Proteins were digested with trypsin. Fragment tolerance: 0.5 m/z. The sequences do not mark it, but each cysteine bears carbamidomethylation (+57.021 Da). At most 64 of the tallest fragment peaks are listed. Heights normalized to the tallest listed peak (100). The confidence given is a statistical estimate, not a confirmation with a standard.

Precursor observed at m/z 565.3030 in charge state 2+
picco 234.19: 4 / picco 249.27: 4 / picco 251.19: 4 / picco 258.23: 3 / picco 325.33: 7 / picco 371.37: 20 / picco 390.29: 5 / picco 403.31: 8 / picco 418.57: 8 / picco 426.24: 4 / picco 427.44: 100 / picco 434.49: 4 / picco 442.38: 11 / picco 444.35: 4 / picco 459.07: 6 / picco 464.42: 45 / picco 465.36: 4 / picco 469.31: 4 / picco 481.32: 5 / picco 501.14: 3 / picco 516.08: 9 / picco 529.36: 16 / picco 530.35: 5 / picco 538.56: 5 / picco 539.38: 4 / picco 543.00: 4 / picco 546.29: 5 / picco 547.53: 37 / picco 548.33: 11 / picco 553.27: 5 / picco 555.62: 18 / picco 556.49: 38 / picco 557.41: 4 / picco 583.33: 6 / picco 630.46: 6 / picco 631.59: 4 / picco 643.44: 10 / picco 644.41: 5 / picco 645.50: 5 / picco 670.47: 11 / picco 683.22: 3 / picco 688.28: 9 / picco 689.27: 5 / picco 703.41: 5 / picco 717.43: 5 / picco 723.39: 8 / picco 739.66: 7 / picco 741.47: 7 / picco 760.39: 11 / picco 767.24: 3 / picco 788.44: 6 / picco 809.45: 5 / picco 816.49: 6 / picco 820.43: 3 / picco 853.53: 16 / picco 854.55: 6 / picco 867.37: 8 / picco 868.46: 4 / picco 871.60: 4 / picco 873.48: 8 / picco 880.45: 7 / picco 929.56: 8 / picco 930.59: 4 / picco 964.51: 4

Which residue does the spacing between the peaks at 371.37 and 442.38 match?
Observed difference: 71.01. Matching residue: alanine (A). Residue mass: 71.04.

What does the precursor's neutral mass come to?
Multiplying (m/z − 1.00728) by 2 gives a neutral mass of 1128.591 Da.

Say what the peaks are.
[(249.27, "a2"), (371.37, "y3"), (427.44, "y8^2"), (442.38, "y4"), (469.31, "b4-H2O"), (529.36, "y5"), (530.35, "y5 13C"), (556.49, "p-H2O^2"), (583.33, "b5-H2O"), (643.44, "y6"), (644.41, "y6 13C"), (670.47, "b6-H2O"), (688.28, "b6"), (689.27, "b6 13C"), (741.47, "b7-H2O"), (853.53, "y8"), (854.55, "y8 13C")]

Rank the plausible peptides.
EFPLNSAPVR
Confidence: near certain
Could also be: none found